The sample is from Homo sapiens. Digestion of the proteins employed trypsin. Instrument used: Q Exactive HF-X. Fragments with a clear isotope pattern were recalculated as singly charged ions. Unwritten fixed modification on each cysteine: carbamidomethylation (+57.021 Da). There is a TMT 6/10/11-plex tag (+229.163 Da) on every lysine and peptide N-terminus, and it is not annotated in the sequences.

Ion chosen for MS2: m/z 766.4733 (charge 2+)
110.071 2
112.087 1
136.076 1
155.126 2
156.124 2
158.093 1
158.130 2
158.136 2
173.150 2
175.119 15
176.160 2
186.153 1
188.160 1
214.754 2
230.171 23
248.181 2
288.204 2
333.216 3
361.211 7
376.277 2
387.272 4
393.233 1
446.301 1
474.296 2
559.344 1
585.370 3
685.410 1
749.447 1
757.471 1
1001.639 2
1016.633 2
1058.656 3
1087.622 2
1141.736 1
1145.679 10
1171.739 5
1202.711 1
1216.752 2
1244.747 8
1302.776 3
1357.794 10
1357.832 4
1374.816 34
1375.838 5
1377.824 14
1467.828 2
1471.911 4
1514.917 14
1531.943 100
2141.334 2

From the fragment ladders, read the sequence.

Since the precursor at m/z 766.4733 has charge 2+, its neutral mass is 1530.932 Da.

For the y series, read from the C-terminus and start from water plus a proton (19.018):
y1 175.119: +156.101 = R
y2 288.204: +113.085 = L/I
y3 387.272: +99.068 = V
y ion 1001.639: +614.367 = unidentified residues
y ion 1058.656: +57.017 = G
y ion 1171.739: +113.083 = L/I
The last y ion falls 360.20 short of MH+, which corresponds to M with the terminal +229.16

b series, read from the N-terminus, starting from a proton (1.007):
b1 361.211: +360.204 = M with the terminal +229.16
b2 474.296: +113.085 = L/I
b ion 1016.633: +542.337 = unidentified residues
b ion 1145.679: +129.046 = E
b ion 1244.747: +99.068 = V
b ion 1357.832: +113.085 = L/I
From the last b ion to the whole peptide (MH+ - H2O): 156.10 = R

b 1016.633 plus y 1001.639 differs from the neutral mass plus two protons by 485.33 = tentatively K(+229.16) + Q, order unknown

Reading, N- to C-terminus: MLG[485.33]EVLR (unresolved stretches are given as masses). Any L could be I.

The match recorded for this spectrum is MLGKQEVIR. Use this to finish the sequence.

485.33 Da is K(tmt)Q, whose residues add up to 485.316.
The peptide's calculated mass is 1530.932 Da.

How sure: confident, 99%
Assigned peaks: y1 (175.119) | y2 (288.204) | y3 (387.272) | y6 (1001.639) | y7 (1058.656) | y8 (1171.739) | b1 (361.211) | b2 (474.296) | b5 (1016.633) | b6 (1145.679) | b7 (1244.747) | b8 (1357.832) | y1-NH3 (158.093) | a1 (333.216) | a2 (446.301) | a7 (1216.752) | prec-H2O 2+ (757.471) | prec (1531.943) | immonium R-NH3 (112.087) | cleaved tag (230.171)